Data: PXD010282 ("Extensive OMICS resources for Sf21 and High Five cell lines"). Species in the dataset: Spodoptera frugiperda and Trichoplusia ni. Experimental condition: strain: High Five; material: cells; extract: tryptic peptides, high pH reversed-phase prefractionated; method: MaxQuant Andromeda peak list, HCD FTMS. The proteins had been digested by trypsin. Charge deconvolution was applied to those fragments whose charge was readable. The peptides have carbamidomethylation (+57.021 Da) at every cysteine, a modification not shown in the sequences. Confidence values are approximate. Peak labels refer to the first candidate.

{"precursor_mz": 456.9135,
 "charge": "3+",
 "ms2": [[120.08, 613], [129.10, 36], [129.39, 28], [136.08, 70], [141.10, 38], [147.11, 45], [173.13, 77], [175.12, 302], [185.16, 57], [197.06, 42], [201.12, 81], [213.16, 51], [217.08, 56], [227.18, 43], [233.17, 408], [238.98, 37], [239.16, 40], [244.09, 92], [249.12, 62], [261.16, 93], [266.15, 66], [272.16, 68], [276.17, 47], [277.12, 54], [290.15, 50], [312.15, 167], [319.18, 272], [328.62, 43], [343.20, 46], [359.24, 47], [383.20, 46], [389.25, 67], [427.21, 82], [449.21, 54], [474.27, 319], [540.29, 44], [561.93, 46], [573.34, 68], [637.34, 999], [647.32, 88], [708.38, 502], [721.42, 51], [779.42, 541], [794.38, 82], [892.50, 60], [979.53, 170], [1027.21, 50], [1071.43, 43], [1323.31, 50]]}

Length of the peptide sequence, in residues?
12 residues in total.

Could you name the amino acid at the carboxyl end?
R = arginine.

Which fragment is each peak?
637.34 = y(5)+; 120.08 = imm(F); 779.42 = y(7)+; 708.38 = y(6)+; 233.17 = a(2)+; 175.12 = y(1)+; 319.18 = y(5)++; 979.53 = y(9)+; 261.16 = b(2)+; 427.21 = y(3)+; 201.12 = SL internal; 173.13 = SL-CO internal; 272.16 = SLA internal; 249.12 = FE-CO internal; 892.50 = y(8)+; 217.08 = ES internal; 277.12 = FE internal; 290.15 = y(2)+; 540.29 = y(4)+

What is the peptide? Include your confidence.
LFESLAAPLHDR
Reliability: 0.99

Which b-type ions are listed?
b2.

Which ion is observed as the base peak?
The ion at m/z 637.34 is y(5)+, corresponding to the last 5 residues (PLHDR), charge 1+.